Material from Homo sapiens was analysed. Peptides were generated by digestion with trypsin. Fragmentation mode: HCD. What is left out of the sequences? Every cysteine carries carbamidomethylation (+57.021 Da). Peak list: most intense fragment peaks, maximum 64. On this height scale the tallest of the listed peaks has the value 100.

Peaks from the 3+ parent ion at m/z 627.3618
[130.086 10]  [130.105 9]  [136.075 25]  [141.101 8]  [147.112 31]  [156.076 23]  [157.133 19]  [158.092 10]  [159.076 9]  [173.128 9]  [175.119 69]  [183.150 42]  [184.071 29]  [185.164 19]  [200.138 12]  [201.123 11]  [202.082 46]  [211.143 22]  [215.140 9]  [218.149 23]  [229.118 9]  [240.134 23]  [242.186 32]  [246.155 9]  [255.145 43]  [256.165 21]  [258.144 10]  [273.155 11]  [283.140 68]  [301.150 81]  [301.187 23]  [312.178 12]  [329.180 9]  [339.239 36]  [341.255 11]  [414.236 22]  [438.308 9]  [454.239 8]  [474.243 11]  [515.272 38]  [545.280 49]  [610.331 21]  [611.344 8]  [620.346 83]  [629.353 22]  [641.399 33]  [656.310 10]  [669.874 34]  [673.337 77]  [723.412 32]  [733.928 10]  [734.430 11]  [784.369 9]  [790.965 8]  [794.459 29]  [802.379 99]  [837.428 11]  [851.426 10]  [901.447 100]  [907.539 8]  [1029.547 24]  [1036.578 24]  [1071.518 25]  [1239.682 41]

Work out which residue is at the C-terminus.
R = arginine.

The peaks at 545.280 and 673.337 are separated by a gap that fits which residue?
The spacing comes out at 128.057. That corresponds to glutamine (Q), residue mass 128.059.

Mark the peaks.
175.119 y1 | 246.155 y2 | 474.243 y4 | 545.280 y5 | 673.337 y6 | 802.379 y7 | 901.447 y8 | 1029.547 y9 | 515.272 y9^2+ | 1239.682 y11 | 620.346 y11^2+ | 669.874 y12^2+ | 733.928 y13^2+ | 202.082 b2 | 301.150 b3 | 414.236 b4 | 641.399 b6 | 158.092 y1-17 | 656.310 y6-17 | 784.369 y7-18 | 611.344 y11-18^2+ | 184.071 b2-18 | 283.140 b3-18 | 273.155 a3 | 173.128 internal TV-28 | 183.150 internal PL-28 | 201.123 internal TV | 211.143 internal PL | 229.118 internal VE | 242.186 internal IK | 339.239 internal PLK | 341.255 internal VIK | 438.308 internal IKVP | 734.430 y13^2+ 13C

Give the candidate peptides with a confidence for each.
[+43.0058]-GTVIKVPLKVEQANNAR
Confidence in the match: secure
Close rivals: -

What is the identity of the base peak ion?
Assignment for m/z 901.447: y8, i.e. the last 8 residues (VEQANNAR), charge 1+.

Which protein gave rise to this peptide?
Unconventional myosin-VI (MYO6, Q9UM54), residues 404 to 420.

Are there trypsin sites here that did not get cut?
Missed cleavages: 2; C-terminal to K5 and K9.